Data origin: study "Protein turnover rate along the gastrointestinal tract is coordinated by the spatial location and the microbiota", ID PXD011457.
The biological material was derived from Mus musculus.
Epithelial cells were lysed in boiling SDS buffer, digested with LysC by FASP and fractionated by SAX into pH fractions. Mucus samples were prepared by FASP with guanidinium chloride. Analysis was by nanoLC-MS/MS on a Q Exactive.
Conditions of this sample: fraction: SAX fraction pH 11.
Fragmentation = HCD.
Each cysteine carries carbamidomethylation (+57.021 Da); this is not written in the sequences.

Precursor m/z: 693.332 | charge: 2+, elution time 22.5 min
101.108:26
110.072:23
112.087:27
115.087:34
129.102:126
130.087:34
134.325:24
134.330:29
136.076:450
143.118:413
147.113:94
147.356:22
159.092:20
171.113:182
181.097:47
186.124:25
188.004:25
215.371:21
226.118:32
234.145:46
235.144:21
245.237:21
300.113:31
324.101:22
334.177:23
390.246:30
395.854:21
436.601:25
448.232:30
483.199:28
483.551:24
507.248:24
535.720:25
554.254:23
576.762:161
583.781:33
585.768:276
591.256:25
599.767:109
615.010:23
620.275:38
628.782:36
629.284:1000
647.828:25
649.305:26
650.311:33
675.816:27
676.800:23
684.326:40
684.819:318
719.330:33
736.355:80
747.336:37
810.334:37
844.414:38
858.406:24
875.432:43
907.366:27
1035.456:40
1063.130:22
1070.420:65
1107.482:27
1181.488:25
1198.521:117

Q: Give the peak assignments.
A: 147.113 (y1 +K) | 234.145 (y2 +S) | 390.246 (y3 +R) | 736.355 (y5 +CW) | 171.113 (b2 +AV) | 334.177 (b3 +Y) | 650.311 (b5 +CR) | 810.334 (b6 +C) | 576.762 (b8^2 +WR) | 620.275 (b9^2 +S) | 129.102 (y1-H2O) | 130.087 (y1-NH3) | 719.330 (y5-NH3) | 875.432 (y6-NH3) | 1035.456 (y7-NH3) | 1198.521 (y8-NH3) | 599.767 (y8-NH3^2) | 649.305 (y9-NH3^2) | 143.118 (a2) | 684.326 (precursor-H2O^2) | 684.819 (precursor-NH3^2) | 324.101 (internal YC) | 101.108 (immonium K) | 112.087 (immonium R-NH3) | 136.076 (immonium Y) | 159.092 (immonium W)

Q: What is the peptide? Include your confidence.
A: AVYCRCWRSK (confidence 0.99)

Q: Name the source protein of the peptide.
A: CDGSH iron-sulfur domain-containing protein 1 (Cisd1, Q91WS0), residues 69 to 78.